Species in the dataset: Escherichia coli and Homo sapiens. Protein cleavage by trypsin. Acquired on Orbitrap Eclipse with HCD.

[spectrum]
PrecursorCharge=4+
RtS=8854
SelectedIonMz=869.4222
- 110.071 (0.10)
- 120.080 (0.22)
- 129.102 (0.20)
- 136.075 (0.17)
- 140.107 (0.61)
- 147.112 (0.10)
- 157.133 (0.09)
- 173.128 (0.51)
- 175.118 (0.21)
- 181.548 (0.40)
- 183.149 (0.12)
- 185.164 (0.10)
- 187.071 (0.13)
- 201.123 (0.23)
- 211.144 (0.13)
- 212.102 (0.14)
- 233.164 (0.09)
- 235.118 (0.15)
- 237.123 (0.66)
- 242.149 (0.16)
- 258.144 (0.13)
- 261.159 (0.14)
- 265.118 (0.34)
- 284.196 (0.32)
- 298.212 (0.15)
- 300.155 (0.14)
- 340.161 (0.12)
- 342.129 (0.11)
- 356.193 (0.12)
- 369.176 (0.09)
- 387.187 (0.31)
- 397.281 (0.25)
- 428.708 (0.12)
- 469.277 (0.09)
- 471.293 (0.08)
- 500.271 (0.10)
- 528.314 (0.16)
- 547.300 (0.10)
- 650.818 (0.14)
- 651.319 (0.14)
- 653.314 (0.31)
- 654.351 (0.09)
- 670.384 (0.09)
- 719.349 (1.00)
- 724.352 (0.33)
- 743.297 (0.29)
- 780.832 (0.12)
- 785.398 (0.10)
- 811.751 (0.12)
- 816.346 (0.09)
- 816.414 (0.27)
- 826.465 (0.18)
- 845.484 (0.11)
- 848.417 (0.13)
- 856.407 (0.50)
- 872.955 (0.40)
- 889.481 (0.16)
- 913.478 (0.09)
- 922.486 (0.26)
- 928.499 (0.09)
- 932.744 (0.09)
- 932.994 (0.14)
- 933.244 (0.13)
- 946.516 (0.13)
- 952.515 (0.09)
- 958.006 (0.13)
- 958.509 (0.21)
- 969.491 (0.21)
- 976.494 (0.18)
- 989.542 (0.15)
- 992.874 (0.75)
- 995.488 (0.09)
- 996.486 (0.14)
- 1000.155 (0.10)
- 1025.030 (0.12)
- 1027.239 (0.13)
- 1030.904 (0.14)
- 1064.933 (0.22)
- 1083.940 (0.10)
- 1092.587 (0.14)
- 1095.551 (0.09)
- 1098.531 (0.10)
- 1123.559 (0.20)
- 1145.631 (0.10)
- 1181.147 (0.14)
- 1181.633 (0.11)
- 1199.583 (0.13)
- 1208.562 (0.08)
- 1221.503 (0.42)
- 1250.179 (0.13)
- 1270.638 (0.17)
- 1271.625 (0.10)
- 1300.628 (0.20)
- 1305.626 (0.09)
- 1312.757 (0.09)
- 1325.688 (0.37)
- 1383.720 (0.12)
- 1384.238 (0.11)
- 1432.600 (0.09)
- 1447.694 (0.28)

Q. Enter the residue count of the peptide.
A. Residue count: 29.

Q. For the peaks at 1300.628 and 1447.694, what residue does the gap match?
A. The peaks are 147.066 apart, matching phenylalanine (F) with residue mass 147.068.

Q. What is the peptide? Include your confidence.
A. TYVDPHTYEDPNQAVLK[Propionyl]FTTEIHPSC[Carbamidomethyl]VTR (prob. 90%)

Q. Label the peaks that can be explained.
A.
| m/z | ion |
|---|---|
| 110.071 | imm. H |
| 120.080 | imm. F |
| 136.075 | imm. Y |
| 175.118 | y1 |
| 237.123 | a2 |
| 265.118 | b2 |
| 284.196 | AVL internal |
| 340.161 | PNQ internal |
| 342.129 | EDP internal |
| 397.281 | VLK[Propionyl] internal |
| 428.708 | y7^2 |
| 650.818 | y11^2 |
| 651.319 | y11^2 iso1 |
| 719.349 | y6 |
| 724.352 | y12^2 |
| 743.297 | PHTYED internal |
| 780.832 | b13^2 |
| 816.346 | b14^2 |
| 816.414 | y13^2 |
| 856.407 | y7 |
| 872.955 | y14^2 |
| 913.478 | y15-H2O^2 |
| 922.486 | y15^2 |
| 958.006 | y16^2 |
| 958.509 | y16^2 iso1 |
| 969.491 | y8 |
| 1098.531 | y9 |
| 1199.583 | y10 |
| 1221.503 | b10 |
| 1300.628 | y11 |
| 1432.600 | b12 |
| 1447.694 | y12 |

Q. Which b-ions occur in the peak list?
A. b2, b10, b12, b13 and b14.

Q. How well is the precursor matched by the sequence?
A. Calculated m/z 869.4213 implies an error of +1.0 ppm.